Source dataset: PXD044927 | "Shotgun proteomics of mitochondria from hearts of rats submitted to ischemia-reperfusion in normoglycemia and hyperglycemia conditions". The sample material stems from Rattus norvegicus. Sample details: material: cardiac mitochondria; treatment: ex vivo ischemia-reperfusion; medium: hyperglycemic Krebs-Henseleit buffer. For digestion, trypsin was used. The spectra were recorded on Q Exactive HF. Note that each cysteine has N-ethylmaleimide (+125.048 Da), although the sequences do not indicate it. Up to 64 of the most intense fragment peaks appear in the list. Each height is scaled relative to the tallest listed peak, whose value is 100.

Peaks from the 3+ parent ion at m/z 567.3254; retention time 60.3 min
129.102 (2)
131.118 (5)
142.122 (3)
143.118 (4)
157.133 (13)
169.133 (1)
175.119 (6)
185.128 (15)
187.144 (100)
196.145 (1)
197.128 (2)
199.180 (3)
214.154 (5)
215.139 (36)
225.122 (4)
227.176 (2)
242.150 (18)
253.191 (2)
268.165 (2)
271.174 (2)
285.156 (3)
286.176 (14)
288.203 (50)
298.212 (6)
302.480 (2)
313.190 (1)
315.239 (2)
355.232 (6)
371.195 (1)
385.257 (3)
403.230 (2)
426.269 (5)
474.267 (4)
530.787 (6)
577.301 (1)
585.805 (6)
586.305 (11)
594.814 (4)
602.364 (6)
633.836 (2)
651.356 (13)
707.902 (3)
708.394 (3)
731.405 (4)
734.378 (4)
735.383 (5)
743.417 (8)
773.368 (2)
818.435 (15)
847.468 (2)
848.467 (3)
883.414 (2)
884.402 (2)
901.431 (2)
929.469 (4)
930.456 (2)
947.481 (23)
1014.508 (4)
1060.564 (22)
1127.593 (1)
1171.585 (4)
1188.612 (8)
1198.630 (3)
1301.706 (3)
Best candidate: TLAILQIESEKADLR
Conf.: 99%
PTMs: none | Formula: C74H130N20O25 | Calculated monoisotopic mass: 1698.9516 Da | Mass error: +1.6 ppm | Share of listed intensity explained: 87% | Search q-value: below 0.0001 | From protein: NADH dehydrogenase [ubiquinone] 1 beta subcomplex subunit 5, mitochondrial (Ndufb5, D4A565) | Residues: 178-192 | Protein's organism: Rattus norvegicus | Residues whose order the peaks leave open: T1-L2
Peak identities: int. LA-CO = 157.133; y1 = 175.119; int. LA = 185.128; a2 = 187.144; b2-H2O = 197.128; int. IL-CO = 199.180; int. LQ-CO = 214.154; b2 = 215.139; int. IL = 227.176; int. LQ = 242.150; b3-H2O = 268.165; y2-NH3 = 271.174; b3 = 286.176; y2 = 288.203; int. LAI = 298.212; int. ILQ = 355.232; int. QIE = 371.195; y3 = 403.230; int. AILQ = 426.269; y4 = 474.267; y9++ = 530.787; y10-H2O++ = 585.805; y10-NH3++ = 586.305; y10++ = 594.814; y5 = 602.364; y11++ = 651.356; y12++ = 707.902; y6 = 731.405; y13++ = 743.417; y7 = 818.435; y8-H2O = 929.469; y8-NH3 = 930.456; y8 = 947.481; y9 = 1060.564; y10-NH3 = 1171.585; y10 = 1188.612; y11 = 1301.706